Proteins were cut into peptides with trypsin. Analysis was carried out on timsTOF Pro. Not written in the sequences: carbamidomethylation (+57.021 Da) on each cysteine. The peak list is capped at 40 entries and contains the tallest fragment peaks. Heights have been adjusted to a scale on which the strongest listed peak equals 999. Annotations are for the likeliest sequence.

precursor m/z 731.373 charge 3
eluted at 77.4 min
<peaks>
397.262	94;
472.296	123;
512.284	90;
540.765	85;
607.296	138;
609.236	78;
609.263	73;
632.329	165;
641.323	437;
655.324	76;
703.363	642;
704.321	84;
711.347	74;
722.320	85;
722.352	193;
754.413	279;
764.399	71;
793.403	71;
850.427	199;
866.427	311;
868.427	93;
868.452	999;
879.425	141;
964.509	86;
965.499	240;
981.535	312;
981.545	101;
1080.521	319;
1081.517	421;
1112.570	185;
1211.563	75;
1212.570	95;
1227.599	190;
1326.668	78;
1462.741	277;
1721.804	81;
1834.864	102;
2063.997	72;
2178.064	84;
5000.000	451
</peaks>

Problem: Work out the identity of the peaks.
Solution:
  512.284 y4
  641.323 y5 +E
  754.413 y6 +L
  868.452 y7 +N
  981.535 y8 +L
  1112.570 y9 +M
  1227.599 y10 +D
  1326.668 y11 +V
  2063.997 y17
  472.296 b4
  632.329 b5 +C
  703.363 b6 +A
  866.427 b7 +Y
  965.499 b8 +V
  1080.521 b9 +D
  540.765 b9^2
  1211.563 b10 +M
  964.509 y8-NH3
  655.324 y11-NH3^2
  1081.517 b9 M+1
  1212.570 b10 M+1

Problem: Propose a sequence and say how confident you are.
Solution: KMVLCAYVDMLNLEDHIK
Confidence: very strong, 99%

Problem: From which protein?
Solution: Uncharacterized protein (EDS130_LOCUS7582, A0A813WWC6, Adineta ricciae), residues 549 to 566; it is shared, with other genes numbering 10.

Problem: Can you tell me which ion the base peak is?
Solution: That peak, m/z 868.452, is y7: the last 7 residues (NLEDHIK), charge 1+.